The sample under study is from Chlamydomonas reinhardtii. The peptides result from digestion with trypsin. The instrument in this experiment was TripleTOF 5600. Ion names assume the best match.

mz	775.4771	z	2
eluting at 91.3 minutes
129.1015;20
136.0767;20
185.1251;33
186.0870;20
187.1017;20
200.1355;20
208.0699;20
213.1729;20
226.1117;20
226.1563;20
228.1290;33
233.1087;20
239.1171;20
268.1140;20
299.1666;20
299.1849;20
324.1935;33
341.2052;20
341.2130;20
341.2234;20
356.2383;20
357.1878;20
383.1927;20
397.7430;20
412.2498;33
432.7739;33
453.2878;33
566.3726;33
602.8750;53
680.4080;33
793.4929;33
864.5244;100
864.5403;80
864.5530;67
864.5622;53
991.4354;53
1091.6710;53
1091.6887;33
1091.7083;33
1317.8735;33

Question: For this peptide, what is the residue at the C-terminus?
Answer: D (aspartate).

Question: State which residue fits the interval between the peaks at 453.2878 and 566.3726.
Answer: The spacing of 113.0848 matches leucine or isoleucine (L/I), whose residue mass is 113.0841.

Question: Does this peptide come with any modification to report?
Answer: No.

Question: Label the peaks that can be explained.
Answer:
226.1563 b(2)
233.1087 y(2)
432.7739 b(8) 2+
453.2878 b(4)
566.3726 b(5)
602.8750 b(11) 2+
793.4929 b(7)
864.5244 b(8)
1091.6710 b(10)

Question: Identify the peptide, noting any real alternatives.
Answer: KPQVIINAINLLVD
Match confidence: near certain, 98%

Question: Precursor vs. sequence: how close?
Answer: Error in ppm: +10.1 (calculated m/z 775.4692).